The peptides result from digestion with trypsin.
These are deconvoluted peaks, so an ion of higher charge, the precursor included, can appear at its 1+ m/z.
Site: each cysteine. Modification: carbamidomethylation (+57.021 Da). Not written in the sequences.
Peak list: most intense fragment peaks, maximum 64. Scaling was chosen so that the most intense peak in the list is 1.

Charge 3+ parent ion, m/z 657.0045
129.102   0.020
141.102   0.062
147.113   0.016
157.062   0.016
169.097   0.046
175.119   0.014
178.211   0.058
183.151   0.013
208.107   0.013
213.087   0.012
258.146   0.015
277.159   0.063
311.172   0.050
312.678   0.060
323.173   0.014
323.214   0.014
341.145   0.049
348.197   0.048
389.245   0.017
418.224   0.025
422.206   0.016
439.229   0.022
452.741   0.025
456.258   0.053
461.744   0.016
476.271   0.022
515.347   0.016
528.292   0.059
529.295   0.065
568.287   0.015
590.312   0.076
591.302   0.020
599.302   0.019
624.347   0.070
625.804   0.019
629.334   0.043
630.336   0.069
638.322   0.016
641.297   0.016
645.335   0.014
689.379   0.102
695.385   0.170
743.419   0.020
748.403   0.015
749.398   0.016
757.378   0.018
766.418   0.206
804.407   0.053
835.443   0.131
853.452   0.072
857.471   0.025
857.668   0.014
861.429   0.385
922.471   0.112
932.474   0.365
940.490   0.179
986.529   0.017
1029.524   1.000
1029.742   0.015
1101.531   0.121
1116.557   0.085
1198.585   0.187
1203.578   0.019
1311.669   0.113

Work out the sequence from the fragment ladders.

Precursor (3+) at m/z 657.0045: neutral mass 1967.992 Da.

y ions: C-terminus first, starting mass water plus a proton (19.018):
y1 147.113: +128.095 = K
y3 389.245: +242.132 = a gap that may be E + L/I, or K + N (this step gives no order)
y4 476.271: +87.026 = S
y5 590.312: +114.041 = N
y6 689.379: +99.067 = V
y7 804.407: +115.028 = D
y8 861.429: +57.022 = G
y9 932.474: +71.045 = A
y10 1029.524: +97.050 = P
y11 1116.557: +87.033 = S
y12 1203.578: +87.021 = S
Going from the last y ion to the whole peptide (MH+): 765.42 = an open gap

b series, reading in from the N-terminus, initial value a proton (1.007):
b ion 456.258: +455.251 = an open gap
b ion 624.347: +168.089 = a gap that may be A + P (this step gives no order)
b ion 695.385: +71.038 = A
b ion 766.418: +71.033 = A
b ion 853.452: +87.034 = S
b ion 940.490: +87.038 = S

Reading, N- to C-terminus: [455.251][168.089]AASSPAGDVNS[242.132]K (unresolved stretches are given as masses).

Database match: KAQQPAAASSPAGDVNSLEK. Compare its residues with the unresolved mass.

455.251 Da is KAQQ, whose residues add up to 455.249.
168.089 Da is PA, whose residues add up to 168.090.
242.132 Da is LE, whose residues add up to 242.127.
Its calculated mass is 1967.991 Da, and the precursor gives 1967.992.

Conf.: 0.99
Fragment assignments:
mz,ion
1029.524,y10
861.429,y8
932.474,y9
766.418,b8
940.490,b10
695.385,b7
835.443,b9-H2O
922.471,b10-H2O
689.379,y6
1116.557,y11
590.312,y5
853.452,b9
624.347,b6
277.159,b5++
141.102,PA-CO internal
312.678,b6++
804.407,y7
456.258,b4
311.172,b3-NH3
341.145,PAGD internal
348.197,b7++
169.097,PA internal
418.224,b9-H2O++
476.271,y4
439.229,b4-NH3
129.102,y1-H2O
1203.578,y12
757.378,y16++
389.245,y3
422.206,y8-H2O++
461.744,b10-H2O++
147.113,y1
749.398,b8-NH3
748.403,b8-H2O
258.146,y2-H2O